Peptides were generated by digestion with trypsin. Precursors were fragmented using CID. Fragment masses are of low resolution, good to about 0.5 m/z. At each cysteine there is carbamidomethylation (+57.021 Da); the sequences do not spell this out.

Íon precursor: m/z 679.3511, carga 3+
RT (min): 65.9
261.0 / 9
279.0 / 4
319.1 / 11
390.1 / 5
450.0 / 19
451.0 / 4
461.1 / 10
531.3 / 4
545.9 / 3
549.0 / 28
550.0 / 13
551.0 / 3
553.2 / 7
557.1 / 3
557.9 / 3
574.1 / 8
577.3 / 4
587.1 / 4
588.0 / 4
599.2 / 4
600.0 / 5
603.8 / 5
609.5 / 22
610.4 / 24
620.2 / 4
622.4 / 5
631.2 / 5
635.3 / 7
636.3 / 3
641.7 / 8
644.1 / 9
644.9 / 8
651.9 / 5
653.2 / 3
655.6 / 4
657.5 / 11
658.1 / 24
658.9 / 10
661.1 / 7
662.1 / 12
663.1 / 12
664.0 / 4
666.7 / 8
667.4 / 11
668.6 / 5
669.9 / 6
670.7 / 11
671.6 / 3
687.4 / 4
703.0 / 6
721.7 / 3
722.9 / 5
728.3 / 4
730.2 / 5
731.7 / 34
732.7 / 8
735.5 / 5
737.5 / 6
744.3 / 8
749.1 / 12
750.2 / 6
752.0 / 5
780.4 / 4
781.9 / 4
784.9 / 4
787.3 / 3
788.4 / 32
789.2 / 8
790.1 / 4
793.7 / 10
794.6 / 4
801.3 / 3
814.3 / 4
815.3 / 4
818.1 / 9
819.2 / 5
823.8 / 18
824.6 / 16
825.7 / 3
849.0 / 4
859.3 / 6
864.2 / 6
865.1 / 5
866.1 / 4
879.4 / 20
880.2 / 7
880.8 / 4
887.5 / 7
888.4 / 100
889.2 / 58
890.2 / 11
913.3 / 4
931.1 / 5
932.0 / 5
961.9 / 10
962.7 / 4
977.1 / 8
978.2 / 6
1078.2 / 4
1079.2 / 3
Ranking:
1. LM(ox)EAIEDLKLDSIVMGSR (firm, 99%)
PTMs: oxidation on M2
Chemical formula: C86H150N22O30S2
Calculated mass: 2035.0330 Da
Matched intensity: 47%
Measured neutral mass: 2035.031 Da
Order not shown by the fragments: L8-K9, G16-R18
Peak annotations:
- y16 2+, 888.4
- y13 2+, 731.7
- y14 2+, 788.4
- y5, 549.0
- y11 2+, 609.5
- y4, 450.0
- y15 2+, 823.8
- y5 isotope, 550.0
- y6, 662.1
- y7, 749.1
- y12 2+, 667.4
- y3, 319.1
- b14 2+, 793.7
- b4, 461.1
- y17 2+, 961.9
- b7, 818.1
- b2, 261.0
- b11 2+ or y6-H2O, 644.1
- y17 3+, 641.7
- y9, 977.1
- b13 2+, 744.3
- b5, 574.1
- y8, 864.2
- y9 isotope, 978.2
- y7 isotope, 750.2
- b7 isotope, 819.2
- b3, 390.1
- y4 isotope, 451.0